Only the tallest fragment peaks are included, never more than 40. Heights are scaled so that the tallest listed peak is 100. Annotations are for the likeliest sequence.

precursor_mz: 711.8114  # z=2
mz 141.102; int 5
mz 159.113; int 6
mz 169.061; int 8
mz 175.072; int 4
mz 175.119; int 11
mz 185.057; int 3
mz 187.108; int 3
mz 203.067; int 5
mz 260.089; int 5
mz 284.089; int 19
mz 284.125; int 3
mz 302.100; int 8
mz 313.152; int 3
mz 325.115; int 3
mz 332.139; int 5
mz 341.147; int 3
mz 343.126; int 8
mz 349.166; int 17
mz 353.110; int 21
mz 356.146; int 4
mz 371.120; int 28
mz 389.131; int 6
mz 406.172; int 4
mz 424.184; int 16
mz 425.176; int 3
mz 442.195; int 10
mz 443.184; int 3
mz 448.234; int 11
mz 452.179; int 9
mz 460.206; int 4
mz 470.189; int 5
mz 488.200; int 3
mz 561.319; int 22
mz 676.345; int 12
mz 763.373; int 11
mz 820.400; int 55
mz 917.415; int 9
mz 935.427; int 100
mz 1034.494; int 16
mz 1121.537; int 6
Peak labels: 175.119 y_1 +R, 349.166 y_2 +C(+71.04), 448.234 y_3 +V, 561.319 y_4 +L, 676.345 y_5 +D, 763.373 y_6 +S, 820.400 y_7 +G, 935.427 y_8 +D, 1034.494 y_9 +V, 1121.537 y_10 +S, 302.100 b_3 +EGD, 389.131 b_4 +S, 488.200 b_5 +V, 332.139 y_2-17, 917.415 y_8-18, 169.061 b_2-18, 284.089 b_3-18, 371.120 b_4-18, 470.189 b_5-18, 460.206 a_5, 159.113 int SV-28, 175.072 int DS-28, 185.057 int DS-18, 187.108 int SV, 203.067 int DS, 260.089 int GDS
Putative peptide: EGDSVDGSDLVC(+71.04)R
Confidence: strong, 90%
Alternative assignments: nothing close
Mods: propionamide on C12
Chemical formula: C55H91N17O25S
Calculated mass: 1421.6093 Da
Precursor mass error: -0.7 ppm
Intensity explained: 80%
Backbone bonds with an ion: 10 of 12
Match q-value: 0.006
Source protein: Pyruvate carboxylase (SMACR_05967, A0A8S8ZUM7)
Taxon: Sordaria macrospora
Precursor neutral mass: 1421.608 Da

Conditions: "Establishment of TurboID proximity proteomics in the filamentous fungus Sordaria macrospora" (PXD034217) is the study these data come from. The sample was obtained from Sordaria macrospora. Sample conditions: material: mycelium; medium: Sordaria Westergaard's medium with 50 nM biotin and 40 mg/L arginine; time: 4 days growth; treatment: biotin boost 10 µM, 30 min; extract: biotin affinity purification (Strep-Tactin). The protease here was trypsin. MS/MS acquired on Q Exactive HF. These are deconvoluted peaks, so an ion of higher charge, the precursor included, can appear at its 1+ m/z.